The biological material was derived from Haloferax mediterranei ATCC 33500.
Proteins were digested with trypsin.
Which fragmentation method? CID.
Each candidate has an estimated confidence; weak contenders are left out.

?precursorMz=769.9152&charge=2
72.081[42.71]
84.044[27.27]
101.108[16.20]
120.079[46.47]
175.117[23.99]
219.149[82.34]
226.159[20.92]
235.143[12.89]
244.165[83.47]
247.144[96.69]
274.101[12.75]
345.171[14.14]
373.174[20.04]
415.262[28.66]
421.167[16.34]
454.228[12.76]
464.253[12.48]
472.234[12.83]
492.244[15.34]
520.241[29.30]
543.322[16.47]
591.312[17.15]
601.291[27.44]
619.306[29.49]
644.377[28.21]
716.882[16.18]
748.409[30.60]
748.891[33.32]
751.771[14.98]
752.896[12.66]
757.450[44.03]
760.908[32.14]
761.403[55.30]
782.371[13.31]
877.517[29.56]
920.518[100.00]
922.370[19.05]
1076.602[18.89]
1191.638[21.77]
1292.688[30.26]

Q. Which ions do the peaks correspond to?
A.
m/z 920.518: y7
m/z 247.144: b2
m/z 244.165: y2
m/z 219.149: a2
m/z 761.403: precursor-NH3++
m/z 120.079: immonium F
m/z 757.450: y6
m/z 72.081: immonium V
m/z 760.908: precursor-H2O++
m/z 1292.688: y11
m/z 619.306: b6
m/z 520.241: b5
m/z 415.262: y3
m/z 644.377: y5
m/z 601.291: b6-H2O
m/z 84.044: immonium Q-NH3
m/z 1191.638: y10
m/z 373.174: int TDGV
m/z 1076.602: y9
m/z 591.312: a6
m/z 543.322: y4
m/z 101.108: immonium K
m/z 492.244: a5
m/z 782.371: b7
m/z 274.101: int TDG

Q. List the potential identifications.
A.
1) VFTDGVYITQK[+43.0058]PK, 90%

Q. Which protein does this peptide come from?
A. Large ribosomal subunit protein uL6 (rplF, I3R7P3), residues 162 to 174.

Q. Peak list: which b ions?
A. b2, b5, b6 and b7.